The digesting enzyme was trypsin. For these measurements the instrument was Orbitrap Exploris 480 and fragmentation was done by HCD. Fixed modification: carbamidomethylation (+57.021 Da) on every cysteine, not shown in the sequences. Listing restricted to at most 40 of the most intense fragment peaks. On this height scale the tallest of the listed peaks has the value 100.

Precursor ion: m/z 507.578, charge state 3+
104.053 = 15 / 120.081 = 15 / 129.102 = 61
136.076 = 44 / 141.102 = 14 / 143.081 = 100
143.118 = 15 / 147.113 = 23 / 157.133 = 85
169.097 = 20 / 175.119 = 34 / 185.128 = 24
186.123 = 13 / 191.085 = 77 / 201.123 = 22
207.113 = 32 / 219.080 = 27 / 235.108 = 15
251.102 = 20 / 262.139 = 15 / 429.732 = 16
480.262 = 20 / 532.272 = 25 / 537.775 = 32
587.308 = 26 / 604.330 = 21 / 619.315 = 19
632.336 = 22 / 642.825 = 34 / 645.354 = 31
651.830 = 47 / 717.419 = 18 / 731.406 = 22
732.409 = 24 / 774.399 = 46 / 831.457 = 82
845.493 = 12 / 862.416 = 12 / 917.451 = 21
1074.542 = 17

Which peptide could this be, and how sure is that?
SMEVDGKEIEIDR
How sure: very strong

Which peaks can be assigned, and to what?
175.119 -> y1, 532.272 -> y4, 645.354 -> y5, 774.399 -> y6, 480.262 -> y8^2, 1074.542 -> y9, 537.775 -> y9^2, 587.308 -> y10^2, 651.830 -> y11^2, 219.080 -> b2, 642.825 -> y11-H2O^2, 191.085 -> a2, 104.053 -> Imm-M

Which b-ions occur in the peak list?
b2.